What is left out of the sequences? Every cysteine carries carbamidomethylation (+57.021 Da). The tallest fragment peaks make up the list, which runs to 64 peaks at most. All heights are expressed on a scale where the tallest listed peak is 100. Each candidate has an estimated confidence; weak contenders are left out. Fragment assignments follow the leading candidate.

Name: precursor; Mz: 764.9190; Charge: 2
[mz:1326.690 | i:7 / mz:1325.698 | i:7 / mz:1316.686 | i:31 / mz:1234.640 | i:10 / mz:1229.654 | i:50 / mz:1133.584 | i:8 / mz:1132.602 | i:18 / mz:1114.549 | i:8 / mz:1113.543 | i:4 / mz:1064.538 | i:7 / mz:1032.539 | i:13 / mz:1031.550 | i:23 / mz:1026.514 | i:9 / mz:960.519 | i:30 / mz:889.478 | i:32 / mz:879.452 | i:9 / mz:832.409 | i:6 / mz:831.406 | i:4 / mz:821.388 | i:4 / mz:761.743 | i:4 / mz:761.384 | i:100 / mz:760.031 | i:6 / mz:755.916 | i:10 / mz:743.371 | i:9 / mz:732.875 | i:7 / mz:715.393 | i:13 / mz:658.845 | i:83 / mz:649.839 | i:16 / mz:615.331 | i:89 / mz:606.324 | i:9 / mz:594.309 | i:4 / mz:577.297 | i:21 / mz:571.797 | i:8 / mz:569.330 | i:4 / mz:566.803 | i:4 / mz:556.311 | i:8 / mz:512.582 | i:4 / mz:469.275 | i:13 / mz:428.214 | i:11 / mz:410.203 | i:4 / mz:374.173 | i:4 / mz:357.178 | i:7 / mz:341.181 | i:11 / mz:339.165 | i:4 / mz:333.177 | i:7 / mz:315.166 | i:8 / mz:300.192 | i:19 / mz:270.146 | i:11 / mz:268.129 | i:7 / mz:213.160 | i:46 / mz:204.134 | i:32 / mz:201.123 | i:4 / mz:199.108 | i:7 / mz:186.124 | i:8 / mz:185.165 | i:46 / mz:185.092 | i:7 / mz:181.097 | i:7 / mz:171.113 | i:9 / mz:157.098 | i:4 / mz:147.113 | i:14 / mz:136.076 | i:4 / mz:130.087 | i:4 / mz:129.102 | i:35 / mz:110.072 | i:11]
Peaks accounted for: 147.113 = y1+ +K | 204.134 = y2+ +G | 333.177 = y3+ +E | 577.297 = y5+ +PF | 761.384 = y7+ +PS | 889.478 = y8+ +K | 960.519 = y9+ +A | 1031.550 = y10+ +A | 1132.602 = y11+ +T | 566.803 = y11++ | 1229.654 = y12+ +P | 615.331 = y12++ | 1316.686 = y13+ +S | 658.845 = y13++ | 715.393 = y14++ +L | 213.160 = b2+ +VL | 300.192 = b3+ +S | 569.330 = b6+ +PTA | 129.102 = y1-H2O+ | 130.087 = y1-NH3+ | 186.124 = y2-H2O+ | 315.166 = y3-H2O+ | 743.371 = y7-H2O+ | 606.324 = y12-H2O++ | 649.839 = y13-H2O++ | 185.165 = a2+ | 755.916 = prec-H2O++ | 157.098 = int. SP-CO | 171.113 = int. PT-CO | 181.097 = int. PT-H2O | 185.092 = int. SP | 199.108 = int. PT | 201.123 = int. LS | 270.146 = int. PTA | 341.181 = int. PTAA | 357.178 = int. SPTA | 374.173 = int. PFE | 469.275 = int. PTAAK
Proposed sequence: VLSPTAAKPSPFEGK, 0.90
Modifications: none | Elemental formula: C70H113N17O21 | Precursor mass error: -4.1 ppm | Explained intensity: 83% | Bonds covered: 12 of 14 | From protein: Serine/threonine-protein phosphatase 1 regulatory subunit 10 (PPP1R10, Q96QC0) | Residues: 311-325

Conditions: The origin of the sample is Homo sapiens. Recorded for this sample: strain: U2OS; treatment: hydroxyurea; time: 24 h; extract: His10-SUMO-2 conjugate purification (denaturing). Enzyme: trypsin. Fragmentation | HCD.